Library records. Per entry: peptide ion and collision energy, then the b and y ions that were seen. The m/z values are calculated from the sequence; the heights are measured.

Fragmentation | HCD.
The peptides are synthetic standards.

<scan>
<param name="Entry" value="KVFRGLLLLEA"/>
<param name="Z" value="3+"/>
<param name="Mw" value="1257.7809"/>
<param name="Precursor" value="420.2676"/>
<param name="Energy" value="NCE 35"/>
<mz>219.098 294.684 332.182 351.227 407.769 464.311 520.853 531.340 585.374 588.362 701.446 814.530 927.614 1040.698</mz>
<intensity>0.09 0.01 0.01 0.18 1.00 1.00 0.14 0.07 0.02 0.05 0.16 0.60 0.65 0.07</intensity>
<annotation>"y2" "b5^2" "y3" "b6^2" "b7^2" "b8^2" "b9^2" "b4" "b10^2" "b5" "b6" "b7" "b8" "b9"</annotation>
</scan>

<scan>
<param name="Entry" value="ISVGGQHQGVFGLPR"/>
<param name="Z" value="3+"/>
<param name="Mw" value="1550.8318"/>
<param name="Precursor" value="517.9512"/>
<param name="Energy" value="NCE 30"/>
<mz>175.119 201.123 272.172 295.176 442.277 505.780 589.346 598.320 626.831 676.365 719.881 745.436 873.494 1010.553</mz>
<intensity>0.12 0.33 0.15 0.03 0.12 0.21 0.25 0.10 0.68 0.62 1.00 0.21 0.12 0.04</intensity>
<annotation>"y1" "b2" "y2" "y5^2" "y4" "y9^2" "y5" "y11^2" "y12^2" "y13^2" "y14^2" "y7" "y8" "y9"</annotation>
</scan>

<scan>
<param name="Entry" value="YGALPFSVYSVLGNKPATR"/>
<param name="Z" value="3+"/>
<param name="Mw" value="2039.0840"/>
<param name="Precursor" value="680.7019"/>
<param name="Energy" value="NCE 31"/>
<mz>175.119 221.092 276.167 292.129 347.204 372.212 405.213 428.754 444.257 478.288 502.266 521.804 572.352 603.336 652.870 686.394 696.386 743.416 769.920 818.446 835.435 856.500 874.988 910.507 939.018 955.568 1042.600 1205.664 1304.732 1391.764</mz>
<intensity>0.04 0.44 0.01 1.00 0.01 0.01 0.07 0.02 0.16 0.01 0.03 0.02 0.03 0.05 0.04 0.03 0.13 0.17 0.09 0.87 0.01 0.14 0.05 0.03 0.05 0.04 0.09 0.09 0.02 0.03</intensity>
<annotation>"y1" "b2" "y2" "b3" "y3" "y7^2" "b4" "y8^2" "y4" "y9^2" "b5" "y10^2" "y5" "y11^2" "y12^2" "y6" "y13^2" "y7" "y14^2" "y15^2" "b8" "y8" "y16^2" "y17^2" "y18^2" "y9" "y10" "y11" "y12" "y13"</annotation>
</scan>

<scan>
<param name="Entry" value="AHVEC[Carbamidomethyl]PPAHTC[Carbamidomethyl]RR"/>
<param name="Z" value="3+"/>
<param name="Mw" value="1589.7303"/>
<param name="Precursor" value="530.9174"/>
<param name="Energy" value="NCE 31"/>
<mz>175.119 209.103 308.172 365.182 437.214 449.227 497.754 500.227 577.769 592.298 597.245 642.290 691.824 708.817 729.357 760.354</mz>
<intensity>0.04 0.42 0.10 0.01 0.02 0.01 0.10 0.01 0.16 0.01 0.01 0.47 1.00 0.01 0.01 0.01</intensity>
<annotation>"y1" "b2" "b3" "y5^2" "b4" "y7^2" "y8^2" "b9^2" "y9^2" "y4" "b5" "y10^2" "y11^2" "b12^2" "y5" "y12^2"</annotation>
</scan>

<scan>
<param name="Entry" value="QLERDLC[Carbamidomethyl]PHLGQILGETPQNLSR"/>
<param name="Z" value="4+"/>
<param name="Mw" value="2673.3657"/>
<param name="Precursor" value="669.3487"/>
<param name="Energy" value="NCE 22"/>
<mz>175.119 242.150 262.151 357.698 375.235 408.222 458.221 483.242 489.278 501.254 520.937 557.796 558.631 575.277 577.638 617.337 620.653 631.819 654.335 660.330 714.389 724.359 755.405 780.901 805.081 815.437 837.443 865.954 930.475 944.480 980.999 1001.501</mz>
<intensity>0.03 0.01 0.05 0.86 0.02 0.22 0.01 0.05 0.08 0.05 0.06 0.03 0.07 0.01 0.08 0.06 0.15 0.02 0.38 0.15 1.00 0.27 0.01 0.57 0.02 0.12 0.35 0.18 0.40 0.03 0.29 0.18</intensity>
<annotation>"y1" "b2" "y2" "y6^2" "y3" "y7^2" "b7^2" "b12^3" "y4" "y9^2" "b13^3" "y10^2" "b14^3" "b9^2" "b15^3" "y5" "b16^3" "b10^2" "b17^3" "b11^2" "y6" "b12^2" "b6" "b13^2" "b21^3" "y7" "b14^2" "b15^2" "b16^2" "y8" "b17^2" "y9"</annotation>
</scan>

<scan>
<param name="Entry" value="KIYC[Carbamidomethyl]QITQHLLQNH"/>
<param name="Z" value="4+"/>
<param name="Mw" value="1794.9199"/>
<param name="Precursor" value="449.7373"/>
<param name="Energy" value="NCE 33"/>
<mz>156.077 242.186 270.120 283.144 330.842 347.173 381.206 398.178 405.250 445.236 454.239 495.759 511.262 552.301 565.280 616.331 624.346 693.339 761.405 889.464 990.512</mz>
<intensity>1.00 0.12 0.28 0.03 0.01 0.02 0.50 0.13 0.26 0.05 0.01 0.53 0.33 0.13 0.13 0.01 0.26 0.14 0.25 0.01 0.01</intensity>
<annotation>"y1" "b2" "y2" "b4^2" "y8^3" "b5^2" "y6^2" "y3" "b3" "y7^2" "b7^2" "y8^2" "y4" "y9^2" "b4" "y10^2" "y5" "b5" "y6" "y7" "y8"</annotation>
</scan>

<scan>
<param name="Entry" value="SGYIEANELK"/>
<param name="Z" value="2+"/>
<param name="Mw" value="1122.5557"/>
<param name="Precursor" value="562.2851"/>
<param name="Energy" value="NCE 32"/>
<mz>145.061 147.113 260.197 308.124 389.239 408.727 421.208 490.258 503.282 550.251 574.320 621.288 703.362 816.446 864.373 979.509 1036.531</mz>
<intensity>0.11 0.10 0.20 0.85 0.06 0.05 0.04 0.02 0.13 0.01 0.43 0.01 1.00 0.63 0.01 0.07 0.03</intensity>
<annotation>"b2" "y1" "y2" "b3" "y3" "y7^2" "b4" "y8^2" "y4" "b5" "y5" "b6" "y6" "y7" "b8" "y8" "y9"</annotation>
</scan>

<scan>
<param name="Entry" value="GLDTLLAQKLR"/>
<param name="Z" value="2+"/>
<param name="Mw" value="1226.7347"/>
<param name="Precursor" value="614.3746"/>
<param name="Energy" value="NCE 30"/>
<mz>171.113 175.119 286.140 288.203 364.742 387.187 416.298 421.285 471.808 500.271 527.319 529.322 544.357 585.864 613.356 615.394 684.393 728.478 841.562 942.609 1057.636</mz>
<intensity>0.19 0.12 0.15 0.09 0.06 0.28 0.11 0.06 0.24 0.12 0.01 0.30 0.25 0.06 0.04 0.79 0.02 1.00 0.34 0.20 0.31</intensity>
<annotation>"b2" "y1" "b3" "y2" "y6^2" "b4" "y3" "y7^2" "y8^2" "b5" "b10^2" "y9^2" "y4" "y10^2" "b6" "y5" "b7" "y6" "y7" "y8" "y9"</annotation>
</scan>

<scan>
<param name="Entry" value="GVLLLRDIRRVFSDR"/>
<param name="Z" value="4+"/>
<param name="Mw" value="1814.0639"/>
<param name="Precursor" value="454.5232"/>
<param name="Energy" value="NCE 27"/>
<mz>157.097 175.119 270.181 312.510 350.205 377.178 388.548 390.212 478.276 515.971 524.246 524.804 547.658 553.665 623.315 652.450 767.477</mz>
<intensity>0.01 0.01 0.01 0.01 1.00 0.01 0.01 0.01 0.01 0.01 0.01 0.01 0.02 0.05 0.01 0.01 0.18</intensity>
<annotation>"b2" "y1" "b3" "y7^3" "y8^3" "y3" "y9^3" "y6^2" "y11^3" "y12^3" "y4" "y8^2" "b14^3" "y13^3" "y5" "b6" "b7"</annotation>
</scan>

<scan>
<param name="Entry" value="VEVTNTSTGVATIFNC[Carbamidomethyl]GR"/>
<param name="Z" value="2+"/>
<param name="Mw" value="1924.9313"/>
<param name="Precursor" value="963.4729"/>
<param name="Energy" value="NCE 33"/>
<mz>175.119 229.118 232.140 328.187 392.171 429.234 506.214 644.325 653.282 766.366 867.414 938.451 1037.520 1094.541 1195.589 1282.621 1383.669 1497.711 1598.759</mz>
<intensity>0.14 0.78 0.09 0.17 0.12 0.10 0.24 0.09 0.57 0.24 0.52 1.00 0.28 0.75 0.49 0.80 0.33 0.19 0.13</intensity>
<annotation>"y1" "b2" "y2" "b3" "y3" "b4" "y4" "b6" "y5" "y6" "y7" "y8" "y9" "y10" "y11" "y12" "y13" "y14" "y15"</annotation>
</scan>